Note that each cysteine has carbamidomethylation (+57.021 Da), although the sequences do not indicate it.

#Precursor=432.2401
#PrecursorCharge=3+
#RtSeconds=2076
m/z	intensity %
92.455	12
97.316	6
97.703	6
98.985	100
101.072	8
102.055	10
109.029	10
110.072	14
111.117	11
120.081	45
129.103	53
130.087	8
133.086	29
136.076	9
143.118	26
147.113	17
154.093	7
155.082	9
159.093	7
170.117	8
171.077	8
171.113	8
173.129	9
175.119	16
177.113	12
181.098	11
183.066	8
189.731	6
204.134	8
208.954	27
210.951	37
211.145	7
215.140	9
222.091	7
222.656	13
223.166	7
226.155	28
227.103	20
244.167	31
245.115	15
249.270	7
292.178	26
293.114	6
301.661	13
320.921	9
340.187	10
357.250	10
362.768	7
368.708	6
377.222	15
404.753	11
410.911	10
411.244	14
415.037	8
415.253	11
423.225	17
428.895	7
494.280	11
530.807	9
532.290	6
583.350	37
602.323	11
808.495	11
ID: PELPKM[+15.9949]PEIPK
Confidence in the match: 70%
Not ruled out: M[+15.9949]PEIPKPELPK (prob. 15%)
Precursor neutral mass: 1293.698 Da
Fragment assignments (best match): 102.055 Imm-E | 129.103 y1-H2O | 130.087 y1-NH3 | 147.113 y1 | 226.155 y2-H2O | 227.103 b2 | 244.167 y2 | 292.178 y5^2+ | 340.187 b3 | 357.250 y3 | 410.911 prec-CH4SO^3+ | 411.244 prec-CH4SO^3+ iso1 | 583.350 y5

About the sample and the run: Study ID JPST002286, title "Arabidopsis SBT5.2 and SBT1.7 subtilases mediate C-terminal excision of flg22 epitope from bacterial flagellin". The study sought Arabidopsis apoplastic proteases that cleave bacterial flagellin at the C-terminus of the flg22 epitope. Proteins secreted into submerged culture medium were separated by native two-dimensional electrophoresis, active gel pieces were found with a fluorescence-quenching substrate and identified by in-gel digestion proteomics. Flagellin digests made with medium from wild-type and subtilase mutant plants were compared, and the leaf apoplast proteome was compared with the submerged culture medium proteome. Conditions of this sample: organism: Arabidopsis thaliana; strain: Columbia; material: submerged culture medium; genotype: wild type; medium: B5 liquid medium with 1% sucrose; extract: Lys-C/trypsin digest. The proteins underwent trypsin digestion. Fragmentation: HCD; instrument: Q Exactive.